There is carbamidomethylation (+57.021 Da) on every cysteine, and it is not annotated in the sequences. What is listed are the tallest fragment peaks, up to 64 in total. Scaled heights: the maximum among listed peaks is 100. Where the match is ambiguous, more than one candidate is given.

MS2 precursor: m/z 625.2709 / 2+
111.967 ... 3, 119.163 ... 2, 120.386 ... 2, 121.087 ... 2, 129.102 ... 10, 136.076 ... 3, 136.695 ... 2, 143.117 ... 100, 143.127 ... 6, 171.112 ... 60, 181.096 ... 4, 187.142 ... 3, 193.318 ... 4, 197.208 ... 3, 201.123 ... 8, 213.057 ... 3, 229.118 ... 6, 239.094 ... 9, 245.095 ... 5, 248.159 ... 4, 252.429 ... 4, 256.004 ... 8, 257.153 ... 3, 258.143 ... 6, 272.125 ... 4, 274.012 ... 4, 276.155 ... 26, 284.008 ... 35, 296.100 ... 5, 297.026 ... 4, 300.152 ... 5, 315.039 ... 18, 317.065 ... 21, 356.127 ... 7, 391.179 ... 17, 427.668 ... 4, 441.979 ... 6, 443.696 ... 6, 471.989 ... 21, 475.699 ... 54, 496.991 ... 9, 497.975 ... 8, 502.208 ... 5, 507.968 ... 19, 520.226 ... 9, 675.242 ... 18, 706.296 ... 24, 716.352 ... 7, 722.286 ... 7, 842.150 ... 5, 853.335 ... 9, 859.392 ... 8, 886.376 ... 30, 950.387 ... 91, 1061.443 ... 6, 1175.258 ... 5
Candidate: GIEPM[Oxidation]WEDEK, 99%
Calculated mass: 1248.5333 Da
Mass error: -4.8 ppm
Matched intensity: 58%
Bond coverage: 7 of 9
Protein: Eukaryotic translation initiation factor 4E (EIF4E, P06730)
Protein positions: 97-106
Taxon: Homo sapiens
Marked peaks:
ion	m/z
y2 +EK	276.155
y3 +D	391.179
y4 +E	520.226
y5 +W	706.296
y6 +M[Oxidation]	853.335
y7 +P	950.387
y7++	475.699
b2 +GI	171.112
b3 +E	300.152
y1-H2O	129.102
y2-H2O	258.143
y4-H2O	502.208
y7-CH4SO++	443.696
a2	143.117
internal PM[Oxidation]	245.095
internal PM[Oxidation]WED	675.242

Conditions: Species sampled: Homo sapiens. The fragments were produced by HCD.